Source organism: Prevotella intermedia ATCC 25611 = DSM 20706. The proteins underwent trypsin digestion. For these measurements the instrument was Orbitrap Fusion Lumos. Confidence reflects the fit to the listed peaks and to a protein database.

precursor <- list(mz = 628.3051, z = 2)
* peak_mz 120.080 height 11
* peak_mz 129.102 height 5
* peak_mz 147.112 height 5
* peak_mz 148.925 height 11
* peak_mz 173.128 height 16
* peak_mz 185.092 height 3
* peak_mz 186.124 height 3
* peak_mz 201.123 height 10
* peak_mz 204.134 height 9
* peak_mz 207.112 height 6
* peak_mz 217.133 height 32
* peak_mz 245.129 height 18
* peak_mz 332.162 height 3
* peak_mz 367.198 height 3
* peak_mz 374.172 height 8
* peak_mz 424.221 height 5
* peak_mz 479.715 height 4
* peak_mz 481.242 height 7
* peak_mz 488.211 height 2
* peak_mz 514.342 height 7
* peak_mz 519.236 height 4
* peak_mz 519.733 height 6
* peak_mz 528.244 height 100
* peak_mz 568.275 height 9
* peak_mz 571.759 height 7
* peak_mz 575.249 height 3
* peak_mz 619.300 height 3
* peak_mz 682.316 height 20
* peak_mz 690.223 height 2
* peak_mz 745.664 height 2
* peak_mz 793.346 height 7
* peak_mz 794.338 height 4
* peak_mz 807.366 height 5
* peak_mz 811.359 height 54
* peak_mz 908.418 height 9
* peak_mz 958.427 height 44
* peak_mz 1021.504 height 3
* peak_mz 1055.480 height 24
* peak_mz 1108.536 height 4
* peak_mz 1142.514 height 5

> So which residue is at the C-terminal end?
Lysine, K.

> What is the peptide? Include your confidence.
LSPFENSGGYGK, 0.90

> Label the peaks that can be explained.
y_10^2 = 528.244 | y_8 = 811.359 | y_9 = 958.427 | internal PF-CO = 217.133 | y_10 = 1055.480 | y_7 = 682.316 | internal PF = 245.129 | a_2 = 173.128 | immonium F = 120.080 | b_2 = 201.123 | y_2 = 204.134 | y_6 = 568.275 | internal PFE = 374.172 | y_11^2 = 571.759 | y_5 = 481.242 | y_8-H2O = 793.346 | y_10-NH3^2 = 519.733 | y_11 = 1142.514 | y_4 = 424.221 | y_1 = 147.112 | y_1-H2O = 129.102 | y_8-NH3 = 794.338 | y_9^2 = 479.715 | y_10-H2O^2 = 519.236 | internal SPF = 332.162 | internal PFENS = 575.249 | y_3 = 367.198 | parent-H2O^2 = 619.300 | internal SP = 185.092 | y_2-H2O = 186.124 | internal PFEN = 488.211

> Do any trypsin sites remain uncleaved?
Missed sites: 0.

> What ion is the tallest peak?
The identity of the m/z 528.244 peak is y_10^2: the last 10 residues (PFENSGGYGK), charge 2+.

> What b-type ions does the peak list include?
b2.

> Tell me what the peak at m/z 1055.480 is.
It is y_10 at m/z 1055.480: the last 10 residues (PFENSGGYGK), charge 1+.